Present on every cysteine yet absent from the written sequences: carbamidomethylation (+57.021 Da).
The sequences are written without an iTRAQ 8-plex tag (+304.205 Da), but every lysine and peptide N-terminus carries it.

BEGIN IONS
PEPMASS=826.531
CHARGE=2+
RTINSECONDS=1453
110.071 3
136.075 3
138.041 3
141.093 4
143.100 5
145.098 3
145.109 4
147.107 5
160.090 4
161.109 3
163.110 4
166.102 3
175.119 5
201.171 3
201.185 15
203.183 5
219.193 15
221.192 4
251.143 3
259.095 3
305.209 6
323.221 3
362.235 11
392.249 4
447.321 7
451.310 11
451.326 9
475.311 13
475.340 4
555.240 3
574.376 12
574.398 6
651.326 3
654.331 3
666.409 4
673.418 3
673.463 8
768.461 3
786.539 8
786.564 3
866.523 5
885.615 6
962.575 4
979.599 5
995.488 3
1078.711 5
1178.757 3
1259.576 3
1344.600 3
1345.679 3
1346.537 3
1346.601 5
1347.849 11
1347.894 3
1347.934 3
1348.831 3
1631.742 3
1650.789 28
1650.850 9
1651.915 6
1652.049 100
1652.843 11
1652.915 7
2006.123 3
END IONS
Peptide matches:
- GIVVLVTSQK (very high, 99%)
Modified residues: only the fixed ones | Formula: C61[13C]14H134N18[15N]2O20 | Intensity explained: 42% | Backbone bonds with an ion: 8 of 9
Peak assignments:
ion	m/z
b1	362.24
a2	447.32
y1	451.33
b2	475.31
b3	574.38
y3	666.41
b4	673.46
b5	786.54
y5	866.52
b6	885.62
y6-17	962.58
y6	979.60
precursor	1652.05

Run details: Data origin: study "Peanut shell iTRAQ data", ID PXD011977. Biological source: Arachis hypogaea. The sample: run type: fraction series; material: shell; extract: high-pH reversed-phase peptide fraction; itraq channels: mixed treatment conditions. The protease used was trypsin. Recorded on TripleTOF 5600.